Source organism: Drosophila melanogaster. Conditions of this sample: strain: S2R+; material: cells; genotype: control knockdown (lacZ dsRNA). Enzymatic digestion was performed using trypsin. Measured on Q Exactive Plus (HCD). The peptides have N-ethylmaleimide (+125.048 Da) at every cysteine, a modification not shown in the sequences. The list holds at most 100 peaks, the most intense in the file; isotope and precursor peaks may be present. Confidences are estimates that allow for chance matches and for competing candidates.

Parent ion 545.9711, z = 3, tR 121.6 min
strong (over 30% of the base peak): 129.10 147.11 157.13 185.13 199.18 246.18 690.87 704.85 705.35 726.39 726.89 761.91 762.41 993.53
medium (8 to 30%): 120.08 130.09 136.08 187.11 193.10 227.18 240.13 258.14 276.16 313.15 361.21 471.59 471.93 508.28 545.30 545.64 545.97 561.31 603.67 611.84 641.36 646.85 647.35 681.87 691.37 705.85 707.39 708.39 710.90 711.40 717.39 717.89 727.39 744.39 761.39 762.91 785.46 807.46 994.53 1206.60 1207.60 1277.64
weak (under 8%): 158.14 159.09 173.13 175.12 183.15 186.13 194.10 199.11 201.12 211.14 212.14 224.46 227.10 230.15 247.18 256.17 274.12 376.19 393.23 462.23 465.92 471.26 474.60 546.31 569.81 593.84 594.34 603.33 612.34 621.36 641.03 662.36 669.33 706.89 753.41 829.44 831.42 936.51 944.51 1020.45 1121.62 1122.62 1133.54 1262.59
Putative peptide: LAAGTTKGEVSIFDVK - 0.99
Modified residues: none | Molecular formula: C73H122N18O24 | Error: +2.2 ppm | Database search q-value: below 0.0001 | Protein: Chromosome transmission fidelity 4 (Ctf4, Q494K2) | Residues: 243-258 | Species: Drosophila melanogaster | Precursor neutral mass: 1634.891 Da | Order taken from the database: none
What each peak is: F immonium (120.08), y1-H2O (129.10), y1-NH3 (130.09), y1 (147.11), a2 (157.13), a2 iso1 (158.14), internal-SI-CO (173.13), b2 (185.13), b2 iso1 (186.13), internal-VS (187.11), internal-SI (201.12), internal-TK-H2O (212.14), internal-TK (230.15), y2 (246.18), y2 iso1 (247.18), b3 (256.17), y3 (361.21), internal-IFD (376.19), y4 (508.28), prec+++ (545.97), prec+++ iso1 (546.31), y10++ (561.31), y11++ (611.84), y11++ iso1 (612.34), y5 (621.36), y12++ (662.36), y13-H2O++ (681.87), y13++ (690.87), y13++ iso1 (691.37), y6 (708.39), y14-H2O++ (717.39), y14-H2O++ iso1 (717.89), y14++ (726.39), y14++ iso1 (726.89), y14++ iso2 (727.39), y15++ (761.91), y15++ iso1 (762.41), y15++ iso2 (762.91), y7 (807.46), b9 (829.44), y8 (936.51), y9 (993.53), y9 iso1 (994.53), y10 (1121.62), y10 iso1 (1122.62)